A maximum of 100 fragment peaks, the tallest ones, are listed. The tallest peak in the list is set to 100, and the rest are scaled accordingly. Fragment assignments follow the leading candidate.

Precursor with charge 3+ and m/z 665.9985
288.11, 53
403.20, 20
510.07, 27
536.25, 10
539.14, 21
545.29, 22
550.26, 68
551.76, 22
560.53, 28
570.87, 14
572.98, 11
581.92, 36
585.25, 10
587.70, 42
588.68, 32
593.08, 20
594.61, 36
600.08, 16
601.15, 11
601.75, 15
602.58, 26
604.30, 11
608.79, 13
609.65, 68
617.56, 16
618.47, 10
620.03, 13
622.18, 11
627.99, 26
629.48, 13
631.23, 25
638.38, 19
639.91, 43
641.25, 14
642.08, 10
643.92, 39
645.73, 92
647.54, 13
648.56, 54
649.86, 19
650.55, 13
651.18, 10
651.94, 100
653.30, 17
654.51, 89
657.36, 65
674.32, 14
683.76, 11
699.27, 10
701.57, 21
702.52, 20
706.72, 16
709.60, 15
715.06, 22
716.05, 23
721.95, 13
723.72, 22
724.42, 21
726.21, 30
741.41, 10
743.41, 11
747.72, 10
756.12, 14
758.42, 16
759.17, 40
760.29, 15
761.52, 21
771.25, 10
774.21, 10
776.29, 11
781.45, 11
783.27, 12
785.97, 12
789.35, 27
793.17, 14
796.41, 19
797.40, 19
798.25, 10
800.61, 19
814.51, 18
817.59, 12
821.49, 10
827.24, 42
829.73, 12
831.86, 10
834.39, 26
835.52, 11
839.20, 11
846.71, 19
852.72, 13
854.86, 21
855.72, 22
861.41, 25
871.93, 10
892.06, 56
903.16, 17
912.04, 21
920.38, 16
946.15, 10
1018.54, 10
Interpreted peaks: y2 +LR (288.11) | y3 +D (403.20) | y4 +F (550.26) | y6 +K(carb)L (834.39) | y9^2 +MNQ (604.30) | b5 (545.29) | b6 +E (674.32) | b7 +D (789.35) | b8 +M (920.38) | b10^2 +NQ (581.92) | b13^2 +K(carb)LF (797.40) | b14^2 +D (854.86) | y6 isotope (835.52)
Ranking:
  SSKELEDMNQK(carb)LFDLR - good, 85%
Modifications: carbamylation on K11 | Monoisotopic mass: 1994.9731 Da | Bonds covered: 8 of 15 | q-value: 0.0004

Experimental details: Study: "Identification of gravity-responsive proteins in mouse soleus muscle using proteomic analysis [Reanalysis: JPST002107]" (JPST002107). This one is from Mus musculus. Conditions of this sample: strain: C57BL/6J; material: soleus muscle; treatment: hypergravity. Enzyme used for proteolysis: trypsin. The peptides were measured on LTQ Orbitrap Elite. Fragment masses are of low resolution, good to about 0.5 m/z.